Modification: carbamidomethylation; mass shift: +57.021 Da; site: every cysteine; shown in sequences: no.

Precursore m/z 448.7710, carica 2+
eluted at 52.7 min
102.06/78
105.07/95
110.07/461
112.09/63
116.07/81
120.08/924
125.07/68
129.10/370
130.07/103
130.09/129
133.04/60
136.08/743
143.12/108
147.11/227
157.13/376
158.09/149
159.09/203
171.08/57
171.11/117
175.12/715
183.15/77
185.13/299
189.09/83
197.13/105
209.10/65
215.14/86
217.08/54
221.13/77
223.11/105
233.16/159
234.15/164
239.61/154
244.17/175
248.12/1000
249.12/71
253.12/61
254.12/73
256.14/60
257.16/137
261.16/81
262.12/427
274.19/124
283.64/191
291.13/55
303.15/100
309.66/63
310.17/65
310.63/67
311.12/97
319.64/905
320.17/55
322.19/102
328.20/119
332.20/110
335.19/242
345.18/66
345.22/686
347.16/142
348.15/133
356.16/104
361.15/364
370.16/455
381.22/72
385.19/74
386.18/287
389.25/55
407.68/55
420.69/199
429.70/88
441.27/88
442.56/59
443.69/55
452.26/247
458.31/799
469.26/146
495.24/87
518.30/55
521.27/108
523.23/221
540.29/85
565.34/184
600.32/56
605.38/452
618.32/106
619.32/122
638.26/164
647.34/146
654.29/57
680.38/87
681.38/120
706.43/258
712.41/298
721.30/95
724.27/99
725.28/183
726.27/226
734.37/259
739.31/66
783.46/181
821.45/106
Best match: LAFIAHPK [almost certain]
Formula: C44H69N11O9; Monoisotopic mass: 895.5280 Da; Precursor mass error: -0.6 ppm; Bond coverage: 7 of 7; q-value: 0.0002; Precursor neutral mass: 895.527 Da
Fragment assignments: 110.07 imm(H), 120.08 imm(F), 129.10 y1-18, 130.09 y1-17, 147.11 y1, 157.13 a2, 185.13 b2, 244.17 y2, 332.20 b3, 381.22 y3, 452.26 y4, 565.34 y5, 712.41 y6, 783.46 y7
Likely interfering peptide: YRECDPWTSK [z=3] - 234.15 y2, 320.17 b2, 335.19 y3, 521.27 y4, 618.32 y5, 724.27 b5

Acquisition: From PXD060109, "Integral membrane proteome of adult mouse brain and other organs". The sample derives from Mus musculus. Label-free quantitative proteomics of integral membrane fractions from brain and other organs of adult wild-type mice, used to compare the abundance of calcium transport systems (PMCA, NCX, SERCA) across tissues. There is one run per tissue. Conditions of this sample: genotype: wild type; material: kidney; extract: integral membrane fraction (carbonate-extracted); time: adult. Protein cleavage by trypsin.